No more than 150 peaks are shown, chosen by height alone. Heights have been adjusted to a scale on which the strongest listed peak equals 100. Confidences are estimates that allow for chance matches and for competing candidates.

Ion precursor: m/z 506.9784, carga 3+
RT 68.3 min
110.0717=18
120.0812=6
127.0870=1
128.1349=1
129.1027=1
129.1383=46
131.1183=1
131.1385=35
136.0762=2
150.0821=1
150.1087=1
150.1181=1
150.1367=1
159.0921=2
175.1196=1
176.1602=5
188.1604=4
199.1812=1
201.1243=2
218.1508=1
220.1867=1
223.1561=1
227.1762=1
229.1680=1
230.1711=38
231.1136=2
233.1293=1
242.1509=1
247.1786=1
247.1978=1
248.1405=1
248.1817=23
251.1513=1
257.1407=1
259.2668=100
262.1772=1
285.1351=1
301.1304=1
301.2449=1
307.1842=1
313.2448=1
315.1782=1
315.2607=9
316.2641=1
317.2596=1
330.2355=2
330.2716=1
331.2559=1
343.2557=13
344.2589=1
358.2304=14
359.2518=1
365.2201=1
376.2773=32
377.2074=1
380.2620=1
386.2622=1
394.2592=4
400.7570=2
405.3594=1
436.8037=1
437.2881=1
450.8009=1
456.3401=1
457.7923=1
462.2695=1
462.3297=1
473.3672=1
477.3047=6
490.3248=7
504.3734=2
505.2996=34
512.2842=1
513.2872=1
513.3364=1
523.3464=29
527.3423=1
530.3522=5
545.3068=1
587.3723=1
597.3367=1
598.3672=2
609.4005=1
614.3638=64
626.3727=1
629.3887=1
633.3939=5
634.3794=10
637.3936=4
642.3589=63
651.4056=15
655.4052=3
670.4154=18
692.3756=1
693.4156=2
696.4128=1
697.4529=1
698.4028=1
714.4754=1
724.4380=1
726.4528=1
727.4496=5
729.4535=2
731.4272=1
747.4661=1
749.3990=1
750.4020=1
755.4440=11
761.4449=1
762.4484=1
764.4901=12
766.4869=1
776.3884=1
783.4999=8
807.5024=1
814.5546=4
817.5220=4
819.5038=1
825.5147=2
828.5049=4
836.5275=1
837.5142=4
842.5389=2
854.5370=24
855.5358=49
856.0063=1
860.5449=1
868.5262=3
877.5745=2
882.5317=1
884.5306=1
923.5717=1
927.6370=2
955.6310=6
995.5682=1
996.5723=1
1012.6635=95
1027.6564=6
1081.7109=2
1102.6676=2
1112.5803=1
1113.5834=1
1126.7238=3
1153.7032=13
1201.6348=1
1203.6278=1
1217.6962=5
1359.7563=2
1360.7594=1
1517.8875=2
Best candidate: [+229.1629]-QFHLLQFK[+229.1629]
P(correct): 99%
Modified residues: a TMT 6/10/11-plex tag on the N-terminus and a TMT 6/10/11-plex tag on K8
Molecular formula: C68[13C]8H117N15[15N]2O15
Precursor mass error: +0.6 ppm
Bonds covered: 7 of 7
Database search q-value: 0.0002
From protein: Ribosome maturation factor RimM (rimM, O31740)
Organism: Bacillus subtilis
Order not fixed by the main ion series: none
What each peak is:
mz,ion
376.2773,y(1)
523.3464,y(2)
262.1772,y(2)²⁺
651.4056,y(3)
764.4901,y(4)
877.5745,y(5)
358.2304,b(1)
505.2996,b(2)
642.3589,b(3)
755.4440,b(4)
868.5262,b(5)
359.2518,y(1)-NH3
633.3939,y(3)-H2O
634.3794,y(3)-NH3
747.4661,y(4)-NH3
860.5449,y(5)-NH3
330.2355,a(1)
477.3047,a(2)
614.3638,a(3)
727.4496,a(4)
110.0717,immonium H
120.0812,immonium F
230.1711,tag ion
128.1349,reporter
129.1383,reporter
131.1385,reporter

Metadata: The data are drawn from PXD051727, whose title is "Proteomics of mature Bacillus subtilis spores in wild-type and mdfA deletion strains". This sample is of Bacillus subtilis PY79 origin. Proteins were cut into peptides with trypsin. Note that the instrument was Orbitrap Fusion.